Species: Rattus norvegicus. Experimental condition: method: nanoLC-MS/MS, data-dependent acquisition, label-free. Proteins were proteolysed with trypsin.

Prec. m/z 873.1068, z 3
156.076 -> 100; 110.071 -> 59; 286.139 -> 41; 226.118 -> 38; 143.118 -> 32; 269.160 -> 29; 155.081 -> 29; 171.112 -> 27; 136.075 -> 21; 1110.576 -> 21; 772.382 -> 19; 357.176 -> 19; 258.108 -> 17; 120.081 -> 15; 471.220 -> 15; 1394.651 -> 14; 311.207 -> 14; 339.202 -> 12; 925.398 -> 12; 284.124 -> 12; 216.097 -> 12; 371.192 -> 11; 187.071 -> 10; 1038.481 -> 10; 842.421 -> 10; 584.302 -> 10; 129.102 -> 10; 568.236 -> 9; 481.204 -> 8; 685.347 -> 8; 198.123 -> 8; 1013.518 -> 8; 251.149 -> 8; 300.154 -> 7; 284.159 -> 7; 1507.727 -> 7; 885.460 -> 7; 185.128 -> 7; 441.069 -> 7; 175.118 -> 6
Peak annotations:
156.08: y1
269.16: y2
471.22: y4
584.30: y5
772.38: y7
885.46: y8
1013.52: y10
1110.58: y11
171.11: b2
286.14: b3
357.18: b4
685.35: b7
1394.65: b14
1507.73: b15
251.15: y2-H2O
143.12: a2
155.08: internal PG
185.13: internal AL
187.07: internal AD
216.10: internal TN
226.12: internal PGA
258.11: internal ADA
300.15: internal DAL
339.20: internal LPGA
371.19: internal ADAL
481.20: internal HLDD
110.07: imm. H
Rank 1: VADALTNAASHLDDLPGALSTLSDLH
P(correct): 0.99
Molecular formula: C112H181N31O41
Calculated mass: 2616.3031 Da
Error: -1.7 ppm
Explained intensity: 80%
Bond coverage: 13 of 25
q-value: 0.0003
Order not fixed by the main ion series: V1-A2, L5-N7, A8-D14, G17-A18, S20-T21, S23-D24